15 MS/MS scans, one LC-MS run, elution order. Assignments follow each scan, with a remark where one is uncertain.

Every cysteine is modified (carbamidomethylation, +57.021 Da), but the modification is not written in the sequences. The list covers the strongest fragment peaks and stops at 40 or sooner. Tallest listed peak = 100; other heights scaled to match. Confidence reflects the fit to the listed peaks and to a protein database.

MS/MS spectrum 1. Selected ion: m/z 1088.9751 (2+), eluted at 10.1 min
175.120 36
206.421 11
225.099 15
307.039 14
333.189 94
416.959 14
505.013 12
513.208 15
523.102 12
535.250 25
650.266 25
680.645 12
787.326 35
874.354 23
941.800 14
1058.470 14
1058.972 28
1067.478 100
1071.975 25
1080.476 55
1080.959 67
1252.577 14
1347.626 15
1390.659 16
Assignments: y(1) = 175.120, y(3) = 333.189, y(5) = 535.250, b(6) = 513.208, b(7) = 650.266, b(8) = 787.326, b(9) = 874.354, precursor-NH3++ = 1080.476, internal-HS = 225.099
Peptide matches:
1. SGHSGSHHSHTTSQ[+0.9840]GRSDASR	70%
2. SGHSGSHHSHTTSQGRSDASR via the M+1 peak	15%
3. another sequence or form	15%

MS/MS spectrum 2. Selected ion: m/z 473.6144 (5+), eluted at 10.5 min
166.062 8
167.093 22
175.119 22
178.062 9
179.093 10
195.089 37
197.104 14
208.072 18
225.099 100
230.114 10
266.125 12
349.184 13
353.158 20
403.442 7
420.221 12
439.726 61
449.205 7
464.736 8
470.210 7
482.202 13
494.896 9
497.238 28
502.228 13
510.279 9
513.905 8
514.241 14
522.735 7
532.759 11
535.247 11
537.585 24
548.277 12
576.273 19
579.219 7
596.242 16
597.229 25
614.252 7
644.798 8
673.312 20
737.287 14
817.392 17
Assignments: y(1) = 175.119, y(4) = 420.221, y(5) = 548.277, y(8)++ = 439.726, y(9)++ = 497.238, y(10)++ = 532.759, y(11)++ = 576.273, y(12)++ = 644.798, y(13)++ = 673.312, y(13)+++ = 449.205, y(14)+++ = 494.896, y(15)+++ = 513.905, y(16)+++ = 537.585, b(2) = 225.099, b(3) = 353.158, b(4) = 482.202, b(5) = 597.229, y(5)-NH3++ = 266.125, b(5)-H2O = 579.219, a(2) = 197.104, internal-GH-CO = 167.093, internal-GH = 195.089, y(15)+++ isotope = 514.241
Peptide matches:
1. SHQEDRAGHGHSADSSRQSGTR via the M+1 peak	85%
2. another sequence or form	15%
Mods: none | Matched intensity: 73%

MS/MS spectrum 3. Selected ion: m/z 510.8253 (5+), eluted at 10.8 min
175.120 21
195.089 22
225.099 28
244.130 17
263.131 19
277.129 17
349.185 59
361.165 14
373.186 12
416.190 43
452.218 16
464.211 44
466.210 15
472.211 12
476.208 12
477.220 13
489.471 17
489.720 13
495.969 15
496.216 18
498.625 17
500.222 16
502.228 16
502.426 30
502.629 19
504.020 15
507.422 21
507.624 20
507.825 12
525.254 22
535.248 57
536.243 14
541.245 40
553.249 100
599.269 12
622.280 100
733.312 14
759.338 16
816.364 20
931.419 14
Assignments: y(1) = 175.120, y(3) = 349.185, y(4) = 464.211, y(5) = 535.248, y(6) = 622.280, y(7) = 759.338, y(8) = 816.364, y(9)++ = 477.220, y(11)++ = 541.245, y(11)+++ = 361.165, b(4) = 416.190, b(5) = 553.249, b(5)++ = 277.129, b(9) = 931.419, b(9)++ = 466.210, b(11)++ = 599.269, a(5) = 525.254, internal-GH = 195.089, internal-SH = 225.099
Peptide matches:
1. DGSRHPGSHHEDRAGHGHSADSSR via the M+1 peak	90%
Mods: none | Matched intensity: 66%

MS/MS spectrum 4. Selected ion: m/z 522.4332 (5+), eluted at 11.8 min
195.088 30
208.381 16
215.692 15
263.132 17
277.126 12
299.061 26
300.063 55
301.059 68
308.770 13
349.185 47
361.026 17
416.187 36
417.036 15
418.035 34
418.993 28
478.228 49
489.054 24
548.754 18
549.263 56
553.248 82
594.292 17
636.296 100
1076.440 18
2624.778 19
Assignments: y(3) = 349.185, y(4) = 478.228, y(5) = 549.263, y(6) = 636.296, b(4) = 416.187, b(5) = 553.248, b(5)++ = 277.126, internal-GH = 195.088
Peptide matches:
1. DGSRHPTSHHEDRAGHGHSAESSR via the M+1 peak	90%
Mods: none | Matched intensity: 51%

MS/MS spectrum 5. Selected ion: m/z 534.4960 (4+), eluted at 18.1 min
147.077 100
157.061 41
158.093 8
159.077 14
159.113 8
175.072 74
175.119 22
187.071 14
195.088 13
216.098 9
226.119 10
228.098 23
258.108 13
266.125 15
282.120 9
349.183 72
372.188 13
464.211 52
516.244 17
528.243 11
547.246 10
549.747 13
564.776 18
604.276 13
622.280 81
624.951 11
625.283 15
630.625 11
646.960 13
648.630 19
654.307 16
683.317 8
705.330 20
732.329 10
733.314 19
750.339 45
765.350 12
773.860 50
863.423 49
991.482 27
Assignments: y(1) = 175.119, y(3) = 349.183, y(4) = 464.211, y(6) = 622.280, y(7) = 750.339, y(8) = 863.423, y(9) = 991.482, y(10)++ = 564.776, y(13)++ = 705.330, y(14)++ = 773.860, y(14)+++ = 516.244, y(17)+++ = 630.625, y(18)+++ = 654.307, y(19)+++ = 683.317, b(2) = 175.072, b(18)+++ = 625.283, y(1)-NH3 = 158.093, y(6)-H2O = 604.276, y(7)-H2O = 732.329, y(7)-NH3 = 733.314, y(14)-NH3++ = 765.350, b(2)-H2O = 157.061, b(3)-H2O = 228.098, a(2) = 147.077, internal-SA = 159.077, internal-GE = 187.071, internal-HG = 195.088, internal-QS = 216.098, internal-AGE = 258.108, internal-HQ = 266.125, internal-HGS = 282.120
Peptide matches:
1. SSAGER[+0.9840]HGSHHQLQSADSSR	90%
Mods: citrullination on R6 | Matched intensity: 89%

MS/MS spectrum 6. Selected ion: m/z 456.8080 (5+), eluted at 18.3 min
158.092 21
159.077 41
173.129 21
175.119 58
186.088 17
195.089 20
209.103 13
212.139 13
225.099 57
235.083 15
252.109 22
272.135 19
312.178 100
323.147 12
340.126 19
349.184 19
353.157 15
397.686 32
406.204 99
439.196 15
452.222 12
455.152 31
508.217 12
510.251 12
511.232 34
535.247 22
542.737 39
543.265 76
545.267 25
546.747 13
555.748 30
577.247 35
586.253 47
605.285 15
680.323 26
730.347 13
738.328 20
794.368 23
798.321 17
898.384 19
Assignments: y(1) = 175.119, y(3) = 349.184, y(4) = 406.204, y(5) = 543.265, y(5)++ = 272.135, y(6) = 680.323, b(2) = 225.099, b(3) = 340.126, b(4) = 455.152, b(10)++ = 542.737, b(11)++ = 586.253, y(1)-NH3 = 158.092, y(9)-NH3++ = 511.232, y(10)-NH3++ = 546.747, b(11)-H2O++ = 577.247, internal-SA = 159.077, internal-HG = 195.089
Peptide matches:
1. HSDDSERLSGSASRN[+0.9840]HHGSSR	80%
2. HSDDSERLSGSASRNHHGSSR via the M+1 peak	10%

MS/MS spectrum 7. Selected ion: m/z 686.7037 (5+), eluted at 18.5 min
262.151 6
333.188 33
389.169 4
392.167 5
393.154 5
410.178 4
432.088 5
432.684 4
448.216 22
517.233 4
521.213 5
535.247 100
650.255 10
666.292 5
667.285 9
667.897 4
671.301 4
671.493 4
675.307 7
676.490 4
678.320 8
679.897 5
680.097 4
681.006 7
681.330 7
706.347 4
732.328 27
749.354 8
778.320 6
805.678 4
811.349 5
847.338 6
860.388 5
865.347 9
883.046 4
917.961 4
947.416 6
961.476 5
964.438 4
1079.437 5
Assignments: y(2) = 262.151, y(3) = 333.188, y(4) = 448.216, y(5) = 535.247, y(9) = 964.438, b(4) = 410.178, b(6) = 667.285, y(5)-H2O = 517.233, y(8)-NH3 = 860.388, y(9)-NH3 = 947.416, b(4)-H2O = 392.167, b(4)-NH3 = 393.154, b(5)-NH3 = 521.213, b(6)-NH3 = 650.255, b(7)-H2O++ = 389.169, b(8)-NH3 = 865.347, b(8)-H2O++ = 432.684, b(10)-NH3 = 1079.437
Peptide matches:
1. QGSHQEQSVDRSGHSGSHHSHTTSQ[+0.9840]GRSDASR via the M+1 peak	50%
2. another sequence or form	50%

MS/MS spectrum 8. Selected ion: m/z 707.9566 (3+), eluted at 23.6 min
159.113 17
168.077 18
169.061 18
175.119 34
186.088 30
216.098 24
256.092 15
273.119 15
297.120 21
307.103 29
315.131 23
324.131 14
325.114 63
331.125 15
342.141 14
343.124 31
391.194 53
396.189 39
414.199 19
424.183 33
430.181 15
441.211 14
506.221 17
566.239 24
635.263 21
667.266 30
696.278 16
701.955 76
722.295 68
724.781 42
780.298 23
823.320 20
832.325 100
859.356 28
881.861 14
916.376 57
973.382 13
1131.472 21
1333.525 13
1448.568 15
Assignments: y(1) = 175.119, y(3) = 391.194, y(4) = 506.221, y(5) = 635.263, y(6) = 722.295, y(7) = 859.356, y(7)++ = 430.181, y(8) = 916.376, y(10) = 1131.472, y(10)++ = 566.239, y(12) = 1333.525, y(12)++ = 667.266, y(13)++ = 724.781, y(15)++ = 832.325, y(16)++ = 881.861, b(2) = 186.088, b(3) = 273.119, y(14)-NH3++ = 780.298, y(15)-H2O++ = 823.320, b(2)-H2O = 168.077, b(2)-NH3 = 169.061, b(3)-NH3 = 256.092, b(4)-H2O = 342.141, b(4)-NH3 = 343.124, b(5)-H2O = 441.211, b(10)-H2O = 973.382, precursor-H2O+++ = 701.955, internal-SQ = 216.098, internal-SQD = 331.125
Peptide matches:
1. QGSSVSQDSDSQGHSEDSER	99%
Mods: none | Matched intensity: 75%

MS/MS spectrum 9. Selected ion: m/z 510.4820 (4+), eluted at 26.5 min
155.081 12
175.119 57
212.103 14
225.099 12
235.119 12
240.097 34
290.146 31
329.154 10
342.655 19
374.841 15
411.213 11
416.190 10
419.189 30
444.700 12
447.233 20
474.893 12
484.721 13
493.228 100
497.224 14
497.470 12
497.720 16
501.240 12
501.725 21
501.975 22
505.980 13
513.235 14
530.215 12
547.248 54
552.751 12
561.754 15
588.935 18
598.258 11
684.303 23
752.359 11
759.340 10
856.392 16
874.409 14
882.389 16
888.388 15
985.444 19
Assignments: y(1) = 175.119, y(2) = 290.146, y(3) = 419.189, y(4) = 547.248, y(5) = 684.303, y(5)++ = 342.655, y(6)++ = 416.190, y(7) = 888.388, y(7)++ = 444.700, y(8) = 985.444, y(8)++ = 493.228, y(8)+++ = 329.154, y(9)++ = 561.754, y(9)+++ = 374.841, b(4) = 501.240, y(4)-NH3 = 530.215, y(8)-NH3++ = 484.721, y(9)-H2O++ = 552.751, y(15)-H2O++ = 882.389, b(2)-H2O = 240.097, b(5)-H2O = 598.258, precursor-H2O++++ = 505.980, internal-PG = 155.081, internal-HP = 235.119
Peptide matches:
1. EQSRDGSR[+0.9840]HPGFHQEDR	75%
2. EQSR[+0.9840]DGSRHPGFHQEDR	5%
3. another sequence or form	20%

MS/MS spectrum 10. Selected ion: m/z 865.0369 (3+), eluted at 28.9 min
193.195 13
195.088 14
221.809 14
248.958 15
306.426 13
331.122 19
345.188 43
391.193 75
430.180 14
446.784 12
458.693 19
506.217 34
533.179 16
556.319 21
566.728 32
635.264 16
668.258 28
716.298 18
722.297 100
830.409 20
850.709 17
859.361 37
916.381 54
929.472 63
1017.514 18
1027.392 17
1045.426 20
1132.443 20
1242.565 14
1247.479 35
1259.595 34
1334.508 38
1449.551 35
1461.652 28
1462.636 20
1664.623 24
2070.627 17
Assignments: y(3) = 391.193, y(4) = 506.217, y(5) = 635.264, y(6) = 722.297, y(7) = 859.361, y(7)++ = 430.180, y(8) = 916.381, y(8)++ = 458.693, y(9) = 1045.426, y(10) = 1132.443, y(10)++ = 566.728, y(11) = 1247.479, y(12) = 1334.508, y(13) = 1449.551, y(15) = 1664.623, b(3) = 345.188, b(8) = 830.409, b(9) = 929.472, b(12) = 1259.595, b(14) = 1461.652, y(9)-H2O = 1027.392, b(12)-NH3 = 1242.565, internal-GH = 195.088, internal-SQD = 331.122
Peptide matches:
1. TSRPR[+0.9840]GSSVSQDSDSEGHSEDSER	80%
2. TSR[+0.9840]PRGSSVSQDSDSEGHSEDSER	10%

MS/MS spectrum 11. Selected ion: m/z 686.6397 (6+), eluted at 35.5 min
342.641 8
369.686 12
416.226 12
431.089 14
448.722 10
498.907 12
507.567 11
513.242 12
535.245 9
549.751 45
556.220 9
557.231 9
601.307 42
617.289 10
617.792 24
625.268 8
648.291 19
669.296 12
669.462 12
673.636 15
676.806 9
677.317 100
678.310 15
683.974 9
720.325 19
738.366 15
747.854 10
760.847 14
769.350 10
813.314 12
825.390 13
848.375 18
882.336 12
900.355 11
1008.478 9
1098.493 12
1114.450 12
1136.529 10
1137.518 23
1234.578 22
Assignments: y(4) = 416.226, y(6) = 601.307, y(7) = 738.366, y(7)++ = 369.686, y(8) = 825.390, y(9)++ = 448.722, y(11) = 1098.493, y(11)++ = 549.751, y(15)+++ = 513.242, y(15)-NH3++ = 760.847, b(5)-NH3 = 556.220, b(6)-H2O++ = 342.641, b(7)-NH3 = 813.314, b(8)-NH3 = 900.355, b(10)-NH3 = 1114.450, b(10)-H2O++ = 557.231
Peptide matches:
1. QGSYHEQSVDRSGHSGYHHSHTTPQ[+0.9840]GRSDASHGQSGPR via the M+2 peak	35%
2. QGSYHEQSVDRSGHSGYHHSHTTPQGRSDASHGQSGPR via the M+3 peak	10%
3. Q[+0.9840]GSYHEQSVDRSGHSGYHHSHTTPQGRSDASHGQSGPR via the M+2 peak	10%
4. QGSYHEQ[+0.9840]SVDRSGHSGYHHSHTTPQGRSDASHGQSGPR via the M+2 peak	5%
5. another sequence or form	40%

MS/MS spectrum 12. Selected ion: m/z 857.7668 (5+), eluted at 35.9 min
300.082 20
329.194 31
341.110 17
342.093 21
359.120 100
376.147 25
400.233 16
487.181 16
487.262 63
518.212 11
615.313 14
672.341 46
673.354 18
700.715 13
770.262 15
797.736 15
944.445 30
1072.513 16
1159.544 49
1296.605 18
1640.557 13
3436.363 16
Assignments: y(3) = 329.194, y(4) = 400.233, y(5) = 487.262, y(7) = 672.341, y(10) = 944.445, y(11) = 1072.513, y(12) = 1159.544, y(13) = 1296.605, b(3) = 359.120, b(4) = 487.181, b(3)-H2O = 341.110, b(3)-NH3 = 342.093
Peptide matches:
1. NDEQSGDGSRHSWSHHHEASTQADSSRHSQSGQGQSAGPR via the M+2 peak	45%
2. NDEQSGDGSRHSWSHHHEASTQ[+0.9840]ADSSRHSQSGQGQSAGPR via the M+1 peak	35%
3. NDEQ[+0.9840]SGDGSRHSWSHHHEASTQADSSRHSQSGQGQSAGPR via the M+1 peak	10%

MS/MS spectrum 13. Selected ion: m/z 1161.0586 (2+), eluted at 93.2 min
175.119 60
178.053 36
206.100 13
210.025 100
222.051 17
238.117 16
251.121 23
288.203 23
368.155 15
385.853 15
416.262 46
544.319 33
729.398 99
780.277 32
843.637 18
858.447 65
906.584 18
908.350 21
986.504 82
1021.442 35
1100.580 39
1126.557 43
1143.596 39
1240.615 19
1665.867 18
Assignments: y(1) = 175.119, y(2) = 288.203, y(3) = 416.262, y(4) = 544.319, y(6) = 729.398, y(7) = 858.447, y(9) = 1143.596, b(6) = 780.277, b(7) = 908.350, b(8) = 1021.442, y(9)-NH3 = 1126.557, a(2) = 251.121
Peptide matches:
1. FMEDEQQLRRQ[+0.9840]EGQQQLR via the M+1 peak	50%
2. FMEDEQQ[+0.9840]LRRQEGQQQLR via the M+1 peak	10%
3. FMEDEQQLRRQEGQQQLR via the M+2 peak	10%
4. FMEDEQQLRRQEGQ[+0.9840]QQLR via the M+1 peak	5%
5. another sequence or form	25%

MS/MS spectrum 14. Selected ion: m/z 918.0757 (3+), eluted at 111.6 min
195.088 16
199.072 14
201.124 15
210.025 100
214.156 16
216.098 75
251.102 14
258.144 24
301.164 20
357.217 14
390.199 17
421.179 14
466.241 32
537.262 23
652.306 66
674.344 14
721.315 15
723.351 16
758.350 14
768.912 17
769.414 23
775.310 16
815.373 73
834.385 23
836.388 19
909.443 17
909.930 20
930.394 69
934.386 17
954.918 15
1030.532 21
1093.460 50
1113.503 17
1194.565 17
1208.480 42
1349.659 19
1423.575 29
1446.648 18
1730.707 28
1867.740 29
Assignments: y(4) = 466.241, y(6) = 652.306, y(7) = 815.373, y(8) = 930.394, y(9) = 1093.460, y(10) = 1208.480, y(13) = 1423.575, y(16) = 1730.707, y(17) = 1867.740, y(17)++ = 934.386, internal-GSA = 216.098, internal-SGL = 258.144
Peptide matches:
1. GQSGLVWRHGSYGSADYDYGESGFR via the M+1 peak	70%
2. GQ[+0.9840]SGLVWRHGSYGSADYDYGESGFR	15%

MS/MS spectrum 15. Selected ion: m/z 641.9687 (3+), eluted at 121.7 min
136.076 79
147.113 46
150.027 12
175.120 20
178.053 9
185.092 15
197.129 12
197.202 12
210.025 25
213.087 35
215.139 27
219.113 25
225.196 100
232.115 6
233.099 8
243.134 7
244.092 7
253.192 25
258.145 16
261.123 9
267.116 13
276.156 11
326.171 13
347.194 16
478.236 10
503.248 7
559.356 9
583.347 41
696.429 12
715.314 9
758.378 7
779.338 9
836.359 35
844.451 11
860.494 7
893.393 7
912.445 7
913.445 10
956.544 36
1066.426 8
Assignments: y(1) = 147.113, y(2) = 276.156, y(3) = 347.194, y(4) = 478.236, y(12)++ = 779.338, y(13)++ = 836.359, b(2) = 253.192, y(2)-H2O = 258.145, a(2) = 225.196, internal-NE = 244.092, Y immonium = 136.076
Peptide matches:
1. [+26.0157]-ILNEMRDQYEQMAEK	35%
2. another sequence or form	65%

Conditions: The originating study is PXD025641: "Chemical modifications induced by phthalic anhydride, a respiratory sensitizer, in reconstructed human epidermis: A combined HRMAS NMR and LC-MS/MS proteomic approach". The biological material was derived from Homo sapiens. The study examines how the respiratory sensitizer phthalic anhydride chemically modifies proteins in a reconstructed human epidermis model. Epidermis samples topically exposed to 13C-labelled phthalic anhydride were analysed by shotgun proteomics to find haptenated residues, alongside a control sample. The proteins underwent trypsin digestion. Data acquired on Q Exactive HF.